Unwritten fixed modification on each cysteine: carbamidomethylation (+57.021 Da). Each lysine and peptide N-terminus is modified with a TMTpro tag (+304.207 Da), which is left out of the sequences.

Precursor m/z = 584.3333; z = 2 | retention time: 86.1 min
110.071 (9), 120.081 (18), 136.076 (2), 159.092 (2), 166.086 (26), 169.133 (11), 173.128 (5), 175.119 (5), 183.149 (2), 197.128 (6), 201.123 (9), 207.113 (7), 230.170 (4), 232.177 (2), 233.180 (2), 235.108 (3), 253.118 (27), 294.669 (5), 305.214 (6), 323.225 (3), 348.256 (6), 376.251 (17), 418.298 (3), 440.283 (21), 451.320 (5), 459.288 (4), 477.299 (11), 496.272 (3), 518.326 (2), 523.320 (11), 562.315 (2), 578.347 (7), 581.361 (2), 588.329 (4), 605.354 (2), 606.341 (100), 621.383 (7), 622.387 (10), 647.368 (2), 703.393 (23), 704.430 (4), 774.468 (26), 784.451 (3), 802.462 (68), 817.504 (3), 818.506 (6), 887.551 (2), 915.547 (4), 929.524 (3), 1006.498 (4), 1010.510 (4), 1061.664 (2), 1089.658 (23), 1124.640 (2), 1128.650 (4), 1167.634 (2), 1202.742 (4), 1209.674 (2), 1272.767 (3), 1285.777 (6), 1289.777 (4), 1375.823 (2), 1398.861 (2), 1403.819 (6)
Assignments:
- y1 +F, 166.086
- y2 +S, 253.118
- b1 +A, 376.251
- b2 +T, 477.299
- b3 +E, 606.341
- b4 +P, 703.393
- b5 +V, 802.462
- b6 +I, 915.547
- y2-H2O, 235.108
- b2-H2O, 459.288
- b3-H2O, 588.329
- b5-H2O, 784.451
- a1, 348.256
- a3, 578.347
- a5, 774.468
- a6, 887.551
- PV-CO internal, 169.133
- IS-CO internal, 173.128
- PV internal, 197.128
- IS internal, 201.123
- imm. F, 120.081
- intact tag, 305.214
Ranked matches:
1. ATEPVISF (confident, 99%)
Mass error: +1.1 ppm | Matched intensity: 66% | Bonds covered: 7 of 7 | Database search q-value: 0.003 | Cleavage: one end was not made by the enzyme

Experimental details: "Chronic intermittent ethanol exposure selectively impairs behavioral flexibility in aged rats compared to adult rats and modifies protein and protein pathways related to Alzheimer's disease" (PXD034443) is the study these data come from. The sample was sourced from Rattus norvegicus. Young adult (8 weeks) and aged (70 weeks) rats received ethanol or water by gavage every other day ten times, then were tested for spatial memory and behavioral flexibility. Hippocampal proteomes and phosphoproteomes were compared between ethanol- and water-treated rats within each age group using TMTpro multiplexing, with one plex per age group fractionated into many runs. Sample conditions: material: hippocampus; time: aged (70 weeks old at start); tmt mix: ethanol gavage and water gavage rats; fraction: 22. Peptides were generated by digestion with trypsin. What were the spectra measured on? Q Exactive HF.